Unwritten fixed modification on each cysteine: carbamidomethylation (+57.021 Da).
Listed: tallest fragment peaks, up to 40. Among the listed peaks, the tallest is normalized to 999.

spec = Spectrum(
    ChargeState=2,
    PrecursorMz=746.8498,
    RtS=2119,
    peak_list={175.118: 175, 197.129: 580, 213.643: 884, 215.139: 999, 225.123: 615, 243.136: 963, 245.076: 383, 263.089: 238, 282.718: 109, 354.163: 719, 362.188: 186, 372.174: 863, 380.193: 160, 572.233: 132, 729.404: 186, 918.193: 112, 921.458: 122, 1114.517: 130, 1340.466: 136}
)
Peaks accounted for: 215.139 a2 | 225.123 b2-H2O | 243.136 b2 | 362.188 b3-H2O | 380.193 b3 | 572.233 y5 | 921.458 b8
Assignment: EIHADLLEHTEGE
Match confidence: 0.90
Modifications: none | Chemical formula: C63H97N17O25 | Calculated mass: 1491.6842 Da | Cleavages seen: 3 of 12 | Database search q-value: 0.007 | Neutral mass: 1491.685 Da | Stretches of unproven order: E1-I2, A4-E8, H9-E13

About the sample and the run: Taxonomy: Mycobacterium tuberculosis. Recorded for this sample: material: cells; medium: Middlebrook 7H9 with OADC; extract: whole-cell lysate, in-gel trypsin digest. The proteins were cleaved with trypsin. MS instrument: Q Exactive.